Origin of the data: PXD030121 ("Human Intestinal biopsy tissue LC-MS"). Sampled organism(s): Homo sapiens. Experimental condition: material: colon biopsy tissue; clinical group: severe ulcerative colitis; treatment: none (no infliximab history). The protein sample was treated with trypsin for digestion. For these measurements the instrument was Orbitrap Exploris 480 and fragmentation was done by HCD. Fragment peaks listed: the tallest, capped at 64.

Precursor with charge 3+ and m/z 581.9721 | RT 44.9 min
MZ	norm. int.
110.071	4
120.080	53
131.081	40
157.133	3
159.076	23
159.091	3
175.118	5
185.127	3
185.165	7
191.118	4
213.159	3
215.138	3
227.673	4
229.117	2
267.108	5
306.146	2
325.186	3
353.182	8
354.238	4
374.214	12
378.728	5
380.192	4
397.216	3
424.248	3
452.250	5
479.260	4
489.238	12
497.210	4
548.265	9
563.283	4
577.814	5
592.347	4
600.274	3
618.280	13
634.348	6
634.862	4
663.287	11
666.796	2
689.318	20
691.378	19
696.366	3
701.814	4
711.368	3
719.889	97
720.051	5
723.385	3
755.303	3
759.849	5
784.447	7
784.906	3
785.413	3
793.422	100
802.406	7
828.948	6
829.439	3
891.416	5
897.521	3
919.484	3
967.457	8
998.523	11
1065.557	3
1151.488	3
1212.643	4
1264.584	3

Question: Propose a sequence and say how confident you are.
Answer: SAFGNLRPVLAEDAQR
Posterior probability: 0.99

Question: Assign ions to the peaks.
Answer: immonium F = 120.080 | a_2+ = 131.081 | int(LA-CO) = 157.133 | b_2+ = 159.076 | y_1+ = 175.118 | int(LA) = 185.127 | int(VL-CO) = 185.165 | int(VL) = 213.159 | b_3+ = 306.146 | y_3+ = 374.214 | y_4+ = 489.238 | y_10++ = 577.814 | y_5-H2O+ = 600.274 | y_5+ = 618.280 | y_11++ = 634.348 | y_6+ = 689.318 | y_12++ = 691.378 | y_13-NH3++ = 711.368 | y_13++ = 719.889 | y_14-NH3++ = 784.906 | y_14-NH3++ iso1 = 785.413 | y_14++ = 793.422 | y_7+ = 802.406 | y_15++ = 828.948 | y_9+ = 998.523